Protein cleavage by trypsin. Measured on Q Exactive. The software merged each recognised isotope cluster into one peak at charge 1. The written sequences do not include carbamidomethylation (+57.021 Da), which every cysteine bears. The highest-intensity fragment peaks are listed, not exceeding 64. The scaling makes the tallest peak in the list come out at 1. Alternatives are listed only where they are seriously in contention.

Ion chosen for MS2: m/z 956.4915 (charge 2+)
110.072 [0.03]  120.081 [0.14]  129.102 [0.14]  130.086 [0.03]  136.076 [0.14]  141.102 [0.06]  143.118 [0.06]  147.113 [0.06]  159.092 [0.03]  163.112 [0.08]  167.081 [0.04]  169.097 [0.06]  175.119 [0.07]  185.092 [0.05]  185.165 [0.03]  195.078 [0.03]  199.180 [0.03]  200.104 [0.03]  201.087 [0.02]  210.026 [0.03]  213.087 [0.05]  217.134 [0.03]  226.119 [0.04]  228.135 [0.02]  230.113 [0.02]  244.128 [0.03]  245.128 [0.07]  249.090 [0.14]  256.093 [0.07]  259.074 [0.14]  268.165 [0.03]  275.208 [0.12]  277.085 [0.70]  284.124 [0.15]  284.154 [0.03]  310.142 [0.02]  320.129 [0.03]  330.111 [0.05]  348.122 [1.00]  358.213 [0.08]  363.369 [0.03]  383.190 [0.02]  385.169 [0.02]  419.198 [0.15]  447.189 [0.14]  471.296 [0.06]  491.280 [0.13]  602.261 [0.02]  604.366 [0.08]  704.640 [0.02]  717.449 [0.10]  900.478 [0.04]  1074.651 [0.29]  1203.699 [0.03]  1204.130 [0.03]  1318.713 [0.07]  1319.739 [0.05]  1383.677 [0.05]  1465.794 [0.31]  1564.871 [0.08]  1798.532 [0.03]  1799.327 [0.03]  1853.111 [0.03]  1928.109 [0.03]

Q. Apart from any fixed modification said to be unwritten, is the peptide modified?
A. Yep: oxidation on M1.

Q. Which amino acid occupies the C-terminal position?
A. It is lysine (K).

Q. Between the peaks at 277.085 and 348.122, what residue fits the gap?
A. gap=71.037; residue=alanine (A); residue mass=71.037

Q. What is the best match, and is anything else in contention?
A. M[Oxidation]EAVFDEPFILITDKK
Posterior probability: 99%

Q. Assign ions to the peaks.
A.
mz,ion
147.113,y1
275.208,y2
491.280,y4
604.366,y5
717.449,y6
1074.651,y9
1203.699,y10
1318.713,y11
1465.794,y12
1564.871,y13
277.085,b2
348.122,b3
447.189,b4
129.102,y1-H2O
130.086,y1-NH3
213.087,b2-CH4SO
259.074,b2-H2O
284.124,b3-CH4SO
330.111,b3-H2O
383.190,b4-CH4SO
249.090,a2
320.129,a3
419.198,a4
201.087,internal EA
217.134,internal PF-CO
244.128,internal DK
245.128,internal PF
358.213,internal PFI
471.296,internal PFIL
120.081,Imm-F

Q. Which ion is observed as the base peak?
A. m/z 348.122 is identified as b3, representing the first 3 residues (MEA), charge 1+.

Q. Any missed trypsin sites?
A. 1 in total, after K15.